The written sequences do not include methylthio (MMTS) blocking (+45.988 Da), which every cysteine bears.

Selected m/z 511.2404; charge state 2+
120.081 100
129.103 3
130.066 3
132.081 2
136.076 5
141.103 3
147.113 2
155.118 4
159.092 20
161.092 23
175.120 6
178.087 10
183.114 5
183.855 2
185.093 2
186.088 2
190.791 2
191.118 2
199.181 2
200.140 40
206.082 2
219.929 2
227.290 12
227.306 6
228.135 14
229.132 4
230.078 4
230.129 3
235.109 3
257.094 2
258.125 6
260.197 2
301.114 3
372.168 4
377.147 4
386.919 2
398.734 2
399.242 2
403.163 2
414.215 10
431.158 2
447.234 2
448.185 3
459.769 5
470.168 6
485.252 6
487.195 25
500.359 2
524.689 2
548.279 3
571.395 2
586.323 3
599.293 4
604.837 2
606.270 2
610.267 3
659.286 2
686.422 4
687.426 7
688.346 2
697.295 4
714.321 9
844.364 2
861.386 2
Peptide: NIWANDFAA, probability 98%
Formula: C47H64N12O14
Monoisotopic mass: 1020.4665 Da
Precursor error: -0.2 ppm
Intensity explained: 67%
Bond coverage: 6 of 8
Observed mass: 1020.466 Da
Cleavage: one end was not made by the enzyme
Residues the ladder does not order: N1-I2
Explained peaks: imm. F at 120.08, imm. W at 159.09, y2+ at 161.09, internal-AN at 186.09, a2+ at 200.14, b2+ at 228.14, internal-ND at 230.08, internal-WA-CO at 230.13, internal-WA at 258.13, internal-AND at 301.11, internal-WAN at 372.17, internal-NDF at 377.15, b3+ at 414.22, internal-ANDF at 448.19, b4+ at 485.25, internal-WAND at 487.20, b5+ at 599.29, b6-NH3+ at 697.30, b6+ at 714.32, b7-NH3+ at 844.36, b7+ at 861.39

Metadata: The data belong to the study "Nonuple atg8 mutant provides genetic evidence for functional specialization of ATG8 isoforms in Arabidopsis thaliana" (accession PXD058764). This sample is of Arabidopsis thaliana origin. The sample: strain: Col-0; material: seedlings, 7-day-old; extract: streptavidin pull-down of biotinylated proteins, on-bead trypsin digest. The protein sample was treated with trypsin for digestion. Fragmentation by HCD; spectra measured on Orbitrap Exploris 480.